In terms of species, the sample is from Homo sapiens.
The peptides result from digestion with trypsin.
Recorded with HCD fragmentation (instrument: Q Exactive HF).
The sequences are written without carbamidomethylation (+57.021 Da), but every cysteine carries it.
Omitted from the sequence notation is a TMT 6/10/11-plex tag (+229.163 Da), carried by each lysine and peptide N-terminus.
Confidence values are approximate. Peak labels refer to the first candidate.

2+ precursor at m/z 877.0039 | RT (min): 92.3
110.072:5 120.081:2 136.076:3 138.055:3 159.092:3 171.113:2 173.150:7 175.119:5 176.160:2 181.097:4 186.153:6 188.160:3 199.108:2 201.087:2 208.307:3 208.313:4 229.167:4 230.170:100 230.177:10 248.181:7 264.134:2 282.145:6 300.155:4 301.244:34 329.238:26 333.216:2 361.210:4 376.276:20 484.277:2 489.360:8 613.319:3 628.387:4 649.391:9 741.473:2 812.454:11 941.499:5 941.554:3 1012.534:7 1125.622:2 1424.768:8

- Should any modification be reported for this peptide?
  The answer is no.

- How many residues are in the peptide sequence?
  11 residues.

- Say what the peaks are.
  230.170 whole tag, 301.244 a1, 329.238 b1, 376.276 y1, 812.454 y4, 649.391 y3, 489.360 y2, 1424.768 y10, 1012.534 y6, 282.145 int(PTT-H2O), 941.499 y5, 628.387 b4, 181.097 int(PT-H2O), 300.155 int(PTT), 941.554 b7, 136.076 Imm-Y, 613.319 int(PTTLAE), 199.108 int(PT), 741.473 b5, 171.113 int(PT-CO), 1125.622 y7, 484.277 int(PTTLA), 201.087 int(AE)

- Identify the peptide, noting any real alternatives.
  VPTTLAEYCIK
Assignment confidence: firm
Not ruled out: none in contention

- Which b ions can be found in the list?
  b1, b4, b5 and b7.